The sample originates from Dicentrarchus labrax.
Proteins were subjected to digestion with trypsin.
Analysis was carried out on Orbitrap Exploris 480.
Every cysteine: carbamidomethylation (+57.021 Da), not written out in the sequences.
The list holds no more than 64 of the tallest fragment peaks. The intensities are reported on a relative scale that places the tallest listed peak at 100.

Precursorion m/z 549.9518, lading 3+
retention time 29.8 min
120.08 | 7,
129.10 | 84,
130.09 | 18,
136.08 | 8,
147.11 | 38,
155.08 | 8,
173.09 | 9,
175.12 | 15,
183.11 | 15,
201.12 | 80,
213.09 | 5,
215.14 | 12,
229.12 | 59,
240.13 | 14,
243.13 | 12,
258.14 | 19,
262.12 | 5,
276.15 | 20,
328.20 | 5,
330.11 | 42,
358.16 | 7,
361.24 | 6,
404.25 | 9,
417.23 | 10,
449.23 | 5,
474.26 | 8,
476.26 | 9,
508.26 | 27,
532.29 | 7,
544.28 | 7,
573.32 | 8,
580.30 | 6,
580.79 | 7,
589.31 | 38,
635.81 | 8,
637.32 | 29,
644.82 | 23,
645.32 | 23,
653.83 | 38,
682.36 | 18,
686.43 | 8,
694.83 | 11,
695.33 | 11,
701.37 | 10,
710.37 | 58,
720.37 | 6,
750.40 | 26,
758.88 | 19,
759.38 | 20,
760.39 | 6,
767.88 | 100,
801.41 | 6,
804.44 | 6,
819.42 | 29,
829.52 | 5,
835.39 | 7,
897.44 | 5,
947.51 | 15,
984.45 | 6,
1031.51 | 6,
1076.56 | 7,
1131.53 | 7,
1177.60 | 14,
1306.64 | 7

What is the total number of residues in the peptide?
Peptide length = 13 residues.

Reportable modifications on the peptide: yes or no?
No modification to report.

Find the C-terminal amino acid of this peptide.
Lysine [K].

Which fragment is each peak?
147.11,y1
276.15,y2
404.25,y3
682.36,y5
819.42,y6
947.51,y7
474.26,y7 2+
1076.56,y8
1177.60,y9
589.31,y9 2+
1306.64,y10
653.83,y10 2+
710.37,y11 2+
767.88,y12 2+
229.12,b2
129.10,y1-H2O
130.09,y1-NH3
258.14,y2-H2O
801.41,y6-H2O
580.30,y9-H2O 2+
580.79,y9-NH3 2+
644.82,y10-H2O 2+
701.37,y11-H2O 2+
758.88,y12-H2O 2+
759.38,y12-NH3 2+
201.12,a2
544.28,precursor-NH3 3+
215.14,internal-IE-CO
243.13,internal-IE
358.16,internal-DIE
120.08,imm(F)
645.32,y10-H2O 2+ M+1

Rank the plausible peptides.
IDIETEKHMFKEK [0.99]
Likely interfering peptide: EAM(ox)LEM(ox)TLK, charge 2, m/z 549.26; its peaks: y3 361.24, y5 637.32, y6 750.40, y7 897.44